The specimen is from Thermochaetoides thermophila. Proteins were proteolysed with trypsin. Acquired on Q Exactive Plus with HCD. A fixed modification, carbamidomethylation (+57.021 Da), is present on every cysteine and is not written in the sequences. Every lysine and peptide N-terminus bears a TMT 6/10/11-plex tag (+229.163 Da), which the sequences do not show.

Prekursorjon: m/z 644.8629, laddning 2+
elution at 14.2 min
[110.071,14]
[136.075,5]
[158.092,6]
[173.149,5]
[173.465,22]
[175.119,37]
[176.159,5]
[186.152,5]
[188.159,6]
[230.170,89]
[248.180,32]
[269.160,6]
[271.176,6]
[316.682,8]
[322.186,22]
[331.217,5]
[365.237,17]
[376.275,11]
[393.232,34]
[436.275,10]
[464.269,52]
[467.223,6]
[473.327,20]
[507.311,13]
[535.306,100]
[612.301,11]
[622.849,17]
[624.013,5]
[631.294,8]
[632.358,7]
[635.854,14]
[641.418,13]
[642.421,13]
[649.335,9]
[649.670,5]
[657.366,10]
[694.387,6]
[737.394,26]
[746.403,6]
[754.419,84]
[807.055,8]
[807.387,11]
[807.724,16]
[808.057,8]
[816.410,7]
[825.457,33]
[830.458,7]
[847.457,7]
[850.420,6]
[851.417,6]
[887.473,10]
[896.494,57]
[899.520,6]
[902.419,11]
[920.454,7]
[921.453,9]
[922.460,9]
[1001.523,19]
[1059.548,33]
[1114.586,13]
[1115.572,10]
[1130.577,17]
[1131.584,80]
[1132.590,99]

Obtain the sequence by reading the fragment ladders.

Neutral mass 1287.711 Da (precursor m/z 644.8629, 2+).

The y-ion series, read from the C-terminus, with a start of 19.018 (water plus a proton):
y1 175.119: +156.101 = R
y 657.366: +482.247 = an unread stretch
y 754.419: +97.053 = P
y 825.457: +71.038 = A
y 896.494: +71.037 = A
How far from the last y ion to MH+? 392.22 = Y with the terminal +229.16

Start at 1.007 (a proton) and follow the b series from the N-terminus:
b1 393.232: +392.225 = Y with the terminal +229.16
b2 464.269: +71.037 = A
b3 535.306: +71.037 = A
b4 632.358: +97.052 = P
b6 830.458: +198.100 = a gap that may be P + T (this step gives no order)
b7 887.473: +57.015 = G
b8 1001.523: +114.050 = N
Interval from the last b ion to the full peptide (MH+ less H2O): 269.18 = a gap that may be L/I + R (this step gives no order)

Joining the ladders at b 1001.523 and y 175.119: 113.08 = L/I

These singly charged ions give only part of the sequence: YAAP<gap 198.100>GNLR. L = Leu or Ile.

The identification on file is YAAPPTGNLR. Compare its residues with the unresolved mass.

198.100 Da is PT, whose residues add up to 198.100.
Calculated mass 1287.714 Da; observed 1287.711 Da.

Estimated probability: 99%
What each peak is:
- 136.075: immonium Y
- 158.092: y1-NH3
- 175.119: y1
- 230.170: cleaved tag
- 271.176: y2-NH3
- 365.237: a1
- 393.232: b1
- 436.275: a2
- 464.269: b2
- 467.223: int PPTGN
- 507.311: a3
- 535.306: b3
- 632.358: b4
- 635.854: parent-H2O++
- 657.366: y6
- 737.394: y7-NH3
- 754.419: y7
- 825.457: y8
- 830.458: b6
- 887.473: b7
- 896.494: y9
- 1001.523: b8